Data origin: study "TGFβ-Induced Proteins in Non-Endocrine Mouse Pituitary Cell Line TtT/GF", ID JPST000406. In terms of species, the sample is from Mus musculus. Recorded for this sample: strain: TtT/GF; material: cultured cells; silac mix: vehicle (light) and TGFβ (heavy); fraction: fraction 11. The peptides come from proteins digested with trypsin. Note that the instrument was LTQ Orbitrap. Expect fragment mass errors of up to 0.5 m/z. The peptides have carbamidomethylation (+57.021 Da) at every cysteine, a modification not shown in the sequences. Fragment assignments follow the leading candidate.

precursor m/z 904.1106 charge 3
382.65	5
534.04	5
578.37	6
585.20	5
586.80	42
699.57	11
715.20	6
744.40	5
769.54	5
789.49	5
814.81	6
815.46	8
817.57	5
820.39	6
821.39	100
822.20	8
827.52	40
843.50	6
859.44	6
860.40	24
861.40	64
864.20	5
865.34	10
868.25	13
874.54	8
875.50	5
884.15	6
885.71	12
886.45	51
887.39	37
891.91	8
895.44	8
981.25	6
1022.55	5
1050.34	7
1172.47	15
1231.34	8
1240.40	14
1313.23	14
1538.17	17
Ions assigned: 744.40 y6, 1172.47 y10, 586.80 y10^2, 699.57 y12^2 +PQ, 865.34 y16^2, 1240.40 y24^2, 981.25 b10, 1313.23 b14, 864.20 b9-H2O
Hits: {"MVPPDAPSSVSTGSPQPPSFTYAQQK(+6.02)": "good"}
Modified residues: a heavy SILAC label on K26; Error: +1.8 ppm; Matched intensity: 20%; Bonds covered: 5 of 25; Neutral mass: 2709.310 Da; Order taken from the database: M1-V2, P3-V10, S11-S14, P15-Q16, P17-F20, T21-K26